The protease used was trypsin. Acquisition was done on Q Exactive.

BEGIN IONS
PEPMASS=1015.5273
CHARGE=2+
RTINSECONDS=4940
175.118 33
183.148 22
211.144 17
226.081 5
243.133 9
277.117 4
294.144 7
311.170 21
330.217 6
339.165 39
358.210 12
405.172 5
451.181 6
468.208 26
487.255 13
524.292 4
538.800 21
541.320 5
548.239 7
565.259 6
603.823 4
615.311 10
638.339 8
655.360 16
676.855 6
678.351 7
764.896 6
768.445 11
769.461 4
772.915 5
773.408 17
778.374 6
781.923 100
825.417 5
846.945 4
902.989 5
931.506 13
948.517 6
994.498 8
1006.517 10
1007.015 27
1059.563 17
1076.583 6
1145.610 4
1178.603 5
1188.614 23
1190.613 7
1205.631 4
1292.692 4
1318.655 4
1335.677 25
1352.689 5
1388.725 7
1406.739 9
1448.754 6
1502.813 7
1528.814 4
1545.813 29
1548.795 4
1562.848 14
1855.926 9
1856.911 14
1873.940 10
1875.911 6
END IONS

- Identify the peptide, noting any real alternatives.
  (-17.03)-QNLEPLFEQYINNLRR
Estimated confidence: almost certain
Other candidates: none found

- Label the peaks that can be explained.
  175.118  y(1)
1076.583  y(8)
538.800  y(8)++
1205.631  y(9)
1352.689  y(10)
676.855  y(10)++
1562.848  y(12)
781.923  y(12)++
902.989  y(14)++
226.081  b(2)
339.165  b(3)
468.208  b(4)
565.259  b(5)
678.351  b(6)
825.417  b(7)
1855.926  b(15)
541.320  y(4)-NH3
655.360  y(5)-NH3
768.445  y(6)-NH3
931.506  y(7)-NH3
1059.563  y(8)-NH3
1188.614  y(9)-NH3
1335.677  y(10)-NH3
1448.754  y(11)-NH3
1545.813  y(12)-NH3
772.915  y(12)-H2O++
773.408  y(12)-NH3++
451.181  b(4)-NH3
548.239  b(5)-NH3
311.170  a(3)
1006.517  prec-H2O++
1007.015  prec-NH3++
183.148  internal PL-CO
211.144  internal PL
243.133  internal LE
277.117  internal FE
358.210  internal PLF
487.255  internal EPLF
615.311  internal PLFEQ
778.374  internal PLFEQY

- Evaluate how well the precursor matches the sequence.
  The theoretical value, m/z 1015.5263, yields a relative error of +0.9 ppm.

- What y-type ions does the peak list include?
  y1, y8, y9, y10, y12 and y14.

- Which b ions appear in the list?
  b2, b3, b4, b5, b6, b7 and b15.

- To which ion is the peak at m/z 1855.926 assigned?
  The m/z 1855.926 peak is b(15), meaning the first 15 residues (QNLEPLFEQYINNLR), charge 1+.